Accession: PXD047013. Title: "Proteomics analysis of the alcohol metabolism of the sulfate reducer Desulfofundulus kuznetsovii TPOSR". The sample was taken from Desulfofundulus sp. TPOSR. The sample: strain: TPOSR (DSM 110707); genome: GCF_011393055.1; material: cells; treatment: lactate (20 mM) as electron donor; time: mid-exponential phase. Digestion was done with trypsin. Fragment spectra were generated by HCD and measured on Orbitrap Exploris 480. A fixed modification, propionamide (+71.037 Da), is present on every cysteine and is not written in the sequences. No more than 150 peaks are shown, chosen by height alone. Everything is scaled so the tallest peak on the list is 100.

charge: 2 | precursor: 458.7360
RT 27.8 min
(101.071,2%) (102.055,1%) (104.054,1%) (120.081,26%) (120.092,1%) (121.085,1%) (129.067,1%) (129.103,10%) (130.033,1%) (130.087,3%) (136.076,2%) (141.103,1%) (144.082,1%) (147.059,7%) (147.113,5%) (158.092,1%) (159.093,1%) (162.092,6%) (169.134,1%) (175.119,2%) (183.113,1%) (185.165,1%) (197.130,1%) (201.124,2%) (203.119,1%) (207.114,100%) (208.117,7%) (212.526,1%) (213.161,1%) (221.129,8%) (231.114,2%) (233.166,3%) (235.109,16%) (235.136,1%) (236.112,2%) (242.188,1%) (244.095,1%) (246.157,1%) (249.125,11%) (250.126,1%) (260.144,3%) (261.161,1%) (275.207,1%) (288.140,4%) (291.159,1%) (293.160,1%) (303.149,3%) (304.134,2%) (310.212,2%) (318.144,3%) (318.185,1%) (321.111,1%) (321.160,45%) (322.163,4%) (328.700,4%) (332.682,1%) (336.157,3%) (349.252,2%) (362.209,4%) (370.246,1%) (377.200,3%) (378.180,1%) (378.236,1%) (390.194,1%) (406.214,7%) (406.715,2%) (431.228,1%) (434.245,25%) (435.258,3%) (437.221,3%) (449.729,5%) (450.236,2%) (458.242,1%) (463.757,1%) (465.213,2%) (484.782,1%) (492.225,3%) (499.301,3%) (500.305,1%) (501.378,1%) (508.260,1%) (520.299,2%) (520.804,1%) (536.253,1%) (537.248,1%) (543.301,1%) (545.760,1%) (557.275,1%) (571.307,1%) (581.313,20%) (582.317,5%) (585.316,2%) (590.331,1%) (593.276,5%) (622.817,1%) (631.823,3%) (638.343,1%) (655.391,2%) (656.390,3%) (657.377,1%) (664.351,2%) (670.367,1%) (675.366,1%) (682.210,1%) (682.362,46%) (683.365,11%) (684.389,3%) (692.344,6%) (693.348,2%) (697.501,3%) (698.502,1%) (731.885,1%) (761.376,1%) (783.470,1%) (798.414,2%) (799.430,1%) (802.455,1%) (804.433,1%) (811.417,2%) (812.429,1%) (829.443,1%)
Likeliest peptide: SFTFICK (confidence 99%)
Modified residues: only the fixed ones; Elemental formula: C43H65N9O11S; Mass error: +5.5 ppm; Explained intensity: 74%; Backbone bonds with an ion: 5 of 6; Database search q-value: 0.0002; Measured neutral mass: 915.457 Da; Residues the ladder does not order: S1-F2
Peak annotations:
mz,ion
120.081,imm. F
121.085,imm. F iso1
129.103,y1-H2O
130.087,y1-NH3
147.113,y1
207.114,a2
208.117,a2 iso1
221.129,internal-FT-CO
231.114,internal-FT-H2O
233.166,internal-FI-CO
235.109,b2
236.112,b2 iso1
249.125,internal-FT
250.126,internal-FT iso1
260.144,internal-IC-CO
261.161,internal-FI
288.140,internal-IC
291.159,y4^2
303.149,y2-H2O
304.134,y2-NH3
318.144,b3-H2O
321.160,y2
322.163,y2 iso1
332.682,y5-H2O^2
336.157,b3
362.209,internal-TFI
406.214,y6-H2O^2
406.715,y6-H2O^2 iso1
434.245,y3
449.729,precursor-H2O^2
465.213,b4-H2O
536.253,internal-TFIC
581.313,y4
582.317,y4 iso1
664.351,y5-H2O
682.362,y5
683.365,y5 iso1
811.417,y6-H2O
Likely co-fragmented peptide: LWREVVTDMAR, 3+, precursor 459.25. Ions: y1 175.119, y2 246.157, y3 377.200, y4 492.225, b4 585.316, y5 593.276, b5 684.389, y6 692.344